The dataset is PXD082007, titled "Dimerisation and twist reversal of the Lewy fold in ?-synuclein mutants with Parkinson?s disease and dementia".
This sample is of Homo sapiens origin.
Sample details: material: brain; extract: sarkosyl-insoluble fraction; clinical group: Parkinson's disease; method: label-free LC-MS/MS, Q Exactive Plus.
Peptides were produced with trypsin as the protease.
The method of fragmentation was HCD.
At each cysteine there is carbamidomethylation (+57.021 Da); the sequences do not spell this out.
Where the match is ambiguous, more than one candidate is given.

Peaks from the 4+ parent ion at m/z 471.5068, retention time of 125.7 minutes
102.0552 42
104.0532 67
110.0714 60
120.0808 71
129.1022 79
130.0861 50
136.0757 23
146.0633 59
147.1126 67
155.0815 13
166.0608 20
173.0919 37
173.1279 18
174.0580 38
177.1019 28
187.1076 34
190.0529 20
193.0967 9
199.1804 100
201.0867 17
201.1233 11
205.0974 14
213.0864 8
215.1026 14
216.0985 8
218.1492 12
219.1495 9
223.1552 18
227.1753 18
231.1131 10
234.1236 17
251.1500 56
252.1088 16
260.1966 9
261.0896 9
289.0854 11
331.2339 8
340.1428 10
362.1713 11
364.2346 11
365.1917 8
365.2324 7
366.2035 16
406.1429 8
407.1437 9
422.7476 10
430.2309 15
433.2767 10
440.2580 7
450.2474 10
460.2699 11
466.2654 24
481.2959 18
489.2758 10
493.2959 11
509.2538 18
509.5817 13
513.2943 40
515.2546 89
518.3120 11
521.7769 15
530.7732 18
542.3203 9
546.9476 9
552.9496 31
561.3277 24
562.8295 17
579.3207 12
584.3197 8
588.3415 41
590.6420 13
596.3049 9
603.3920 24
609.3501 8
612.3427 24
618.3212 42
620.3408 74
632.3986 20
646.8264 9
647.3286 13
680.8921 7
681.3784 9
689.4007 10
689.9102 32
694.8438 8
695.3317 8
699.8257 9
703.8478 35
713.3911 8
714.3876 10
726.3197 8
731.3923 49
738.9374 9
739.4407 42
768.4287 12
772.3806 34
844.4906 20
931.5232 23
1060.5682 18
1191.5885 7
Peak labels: imm(E) (102.06); imm(M) (104.05); imm(H) (110.07); y1-H2O (129.10); y1-NH3 (130.09); y1 (147.11); a2 (199.18); b2 (227.18); ILH internal (364.23); LHN internal (365.19); y6²⁺ (366.20); y7²⁺ (422.75); y8²⁺ (466.27); y4 (489.28); y13³⁺ (515.25); y9-H2O²⁺ (521.78); y14³⁺ (552.95); y15³⁺ (590.64); y10²⁺ (596.30); y5 (618.32); y11²⁺ (646.83); y11²⁺ M+1 (647.33); y12-H2O²⁺ (694.84); y12-NH3²⁺ (695.33); y12²⁺ (703.85); y6-H2O (713.39); y6-NH3 (714.39); y6 (731.39); y13²⁺ (772.38); y7 (844.49); y8 (931.52); y9 (1060.57); y10 (1191.59)
Matches:
- IILHNTMESLLERGEK (prob. 0.99)
Modified residues: none
Molecular formula: C81H139N23O26S
Precursor mass error: -0.1 ppm
Explained intensity: 44%
Bonds covered: 13 of 15
Protein: Synaptobrevin homolog YKT6 (YKT6, O15498)
Taxon: Homo sapiens
Precursor neutral mass: 1881.998 Da
Order not shown by the fragments: R13-E15